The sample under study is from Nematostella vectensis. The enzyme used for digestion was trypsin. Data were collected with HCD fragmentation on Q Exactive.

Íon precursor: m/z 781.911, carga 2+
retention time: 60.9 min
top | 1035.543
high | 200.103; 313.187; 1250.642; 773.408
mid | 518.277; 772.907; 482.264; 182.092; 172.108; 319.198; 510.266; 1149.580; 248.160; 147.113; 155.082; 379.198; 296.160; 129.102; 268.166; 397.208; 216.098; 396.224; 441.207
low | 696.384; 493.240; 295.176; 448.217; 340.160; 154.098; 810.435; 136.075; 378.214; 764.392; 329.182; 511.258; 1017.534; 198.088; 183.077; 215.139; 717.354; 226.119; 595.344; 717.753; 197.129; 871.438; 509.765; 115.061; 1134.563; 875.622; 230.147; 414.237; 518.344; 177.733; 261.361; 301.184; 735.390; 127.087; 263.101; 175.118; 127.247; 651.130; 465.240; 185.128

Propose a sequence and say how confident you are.
1. QAITNPQNTLYATK - 0.99

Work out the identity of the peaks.
1035.54 y9
200.10 b2
313.19 b3
1250.64 y11
773.41 parent-17^2
518.28 y9^2
772.91 parent-18^2
482.26 y4
182.09 b2-18
172.11 a2
319.20 y3
510.27 b5-18
1149.58 y10
248.16 y2
147.11 y1
296.16 b3-17
129.10 y1-18
397.21 b4-17
216.10 internal TN
396.22 b4-18
441.21 internal TNPQ
696.38 y6
295.18 b3-18
340.16 internal NPQ
810.44 y7
136.08 imm(Y)
329.18 internal ITN
511.26 b5-17
1017.53 y9-18
198.09 internal TN-18
183.08 b2-17
215.14 internal IT
717.35 internal PQNTLY
226.12 internal PQ
595.34 y5
197.13 internal IT-18
509.77 y9-17^2
230.15 y2-18
414.24 b4
301.18 y3-18
465.24 y4-17
185.13 internal AI

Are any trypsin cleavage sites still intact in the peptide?
There are none.

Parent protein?
Stress-70 protein, mitochondrial (NEMVEDRAFT_v1g86017, A7RLN7), residues 67 to 80.

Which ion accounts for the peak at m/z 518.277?
The peak at m/z 518.277 belongs to y9^2, i.e. the last 9 residues (PQNTLYATK), charge 2+.

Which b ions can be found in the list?
b2, b3 and b4.